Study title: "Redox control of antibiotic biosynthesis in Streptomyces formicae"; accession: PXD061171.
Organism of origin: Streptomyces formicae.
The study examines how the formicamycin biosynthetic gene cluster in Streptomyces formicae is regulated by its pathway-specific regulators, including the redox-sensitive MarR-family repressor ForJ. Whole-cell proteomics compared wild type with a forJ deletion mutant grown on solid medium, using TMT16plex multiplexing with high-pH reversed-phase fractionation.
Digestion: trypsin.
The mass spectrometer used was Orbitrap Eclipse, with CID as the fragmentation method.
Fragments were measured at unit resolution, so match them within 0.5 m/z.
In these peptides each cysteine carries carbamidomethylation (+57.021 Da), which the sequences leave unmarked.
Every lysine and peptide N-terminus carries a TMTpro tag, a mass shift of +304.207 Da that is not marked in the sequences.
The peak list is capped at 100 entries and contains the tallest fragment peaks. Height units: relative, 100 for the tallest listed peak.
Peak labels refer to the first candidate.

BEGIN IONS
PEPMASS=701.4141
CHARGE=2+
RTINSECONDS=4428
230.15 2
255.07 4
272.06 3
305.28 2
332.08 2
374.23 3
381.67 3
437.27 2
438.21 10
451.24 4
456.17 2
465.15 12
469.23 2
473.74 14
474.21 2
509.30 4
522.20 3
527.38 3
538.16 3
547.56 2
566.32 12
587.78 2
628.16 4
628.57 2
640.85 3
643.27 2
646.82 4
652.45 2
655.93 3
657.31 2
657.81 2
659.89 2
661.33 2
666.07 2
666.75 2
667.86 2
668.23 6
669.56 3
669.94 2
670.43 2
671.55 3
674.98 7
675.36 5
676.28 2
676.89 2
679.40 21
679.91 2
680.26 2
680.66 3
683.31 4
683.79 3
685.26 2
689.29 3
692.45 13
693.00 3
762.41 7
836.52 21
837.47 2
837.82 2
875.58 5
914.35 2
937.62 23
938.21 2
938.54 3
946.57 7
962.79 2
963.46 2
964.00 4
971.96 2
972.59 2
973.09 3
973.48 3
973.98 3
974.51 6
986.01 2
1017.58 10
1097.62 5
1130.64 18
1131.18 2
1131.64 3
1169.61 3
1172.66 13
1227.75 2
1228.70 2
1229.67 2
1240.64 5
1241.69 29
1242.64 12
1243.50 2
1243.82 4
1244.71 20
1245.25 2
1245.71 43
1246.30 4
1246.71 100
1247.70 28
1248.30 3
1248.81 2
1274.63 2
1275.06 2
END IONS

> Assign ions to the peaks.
[(527.38, "y5+"), (836.52, "y8+ +PVL"), (937.62, "y9+ +T"), (465.15, "b1+ +C"), (566.32, "b2+ +T"), (762.41, "b4+ +PV"), (875.58, "b5+ +L"), (946.57, "b6+ +A"), (1017.58, "b7+ +A"), (1130.64, "b8+ +L"), (1227.75, "b9+ +P"), (438.21, "y4-H2O+"), (437.27, "a1+"), (692.45, "p-H2O++"), (837.47, "y8+ M+1")]

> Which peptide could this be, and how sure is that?
CTPVLAALPR (prob. 0.99)

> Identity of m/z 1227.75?
At m/z 1227.75 the ion is b9+, which denotes the first 9 residues (CTPVLAALP), charge 1+.

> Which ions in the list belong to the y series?
y5, y8 and y9.